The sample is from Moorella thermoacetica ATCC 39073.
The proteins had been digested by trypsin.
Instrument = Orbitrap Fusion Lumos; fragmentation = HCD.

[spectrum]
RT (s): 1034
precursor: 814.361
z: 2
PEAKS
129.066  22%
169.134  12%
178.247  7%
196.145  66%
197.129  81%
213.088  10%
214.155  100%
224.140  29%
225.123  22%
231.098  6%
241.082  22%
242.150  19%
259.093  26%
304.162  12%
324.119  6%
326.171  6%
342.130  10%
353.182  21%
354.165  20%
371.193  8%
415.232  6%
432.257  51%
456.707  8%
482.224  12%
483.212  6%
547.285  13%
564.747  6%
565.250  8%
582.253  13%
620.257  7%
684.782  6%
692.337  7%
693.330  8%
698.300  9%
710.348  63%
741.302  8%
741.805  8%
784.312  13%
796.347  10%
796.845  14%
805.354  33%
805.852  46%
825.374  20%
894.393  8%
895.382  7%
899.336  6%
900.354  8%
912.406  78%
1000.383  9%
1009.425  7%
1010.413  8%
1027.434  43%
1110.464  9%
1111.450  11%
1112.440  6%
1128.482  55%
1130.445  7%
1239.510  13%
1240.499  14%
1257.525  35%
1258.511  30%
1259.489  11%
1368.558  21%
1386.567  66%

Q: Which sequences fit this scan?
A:
1. QIEETDSDYDREK (0.99)

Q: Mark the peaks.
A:
213.088,internal-ET-H2O
214.155,a2
224.140,b2-H2O
225.123,b2-NH3
231.098,internal-ET
241.082,internal-EE-H2O
242.150,b2
259.093,internal-EE
353.182,b3-H2O
354.165,b3-NH3
371.193,b3
415.232,y3-NH3
432.257,y3
456.707,y7(2+)
482.224,b4-H2O
483.212,b4-NH3
547.285,y4
564.747,y9(2+)
565.250,y9(2+)+i
620.257,y10-H2O(2+)
684.782,y11-H2O(2+)
692.337,y5-H2O
698.300,b6-H2O
710.348,y5
741.302,b12(2+)
741.805,b12(2+)+i
805.354,precursor-H2O(2+)
805.852,precursor-NH3(2+)
825.374,y6
894.393,y7-H2O
895.382,y7-NH3
900.354,b8-H2O
912.406,y7
1009.425,y8-H2O
1010.413,y8-NH3
1027.434,y8
1110.464,y9-H2O
1111.450,y9-NH3
1128.482,y9
1239.510,y10-H2O
1240.499,y10-NH3
1257.525,y10
1368.558,y11-H2O
1386.567,y11

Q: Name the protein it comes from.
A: Chaperonin GroEL 1 (groEL1, Q2RL13), residues 351 to 363; the same sequence is also encoded elsewhere (other genes: 1).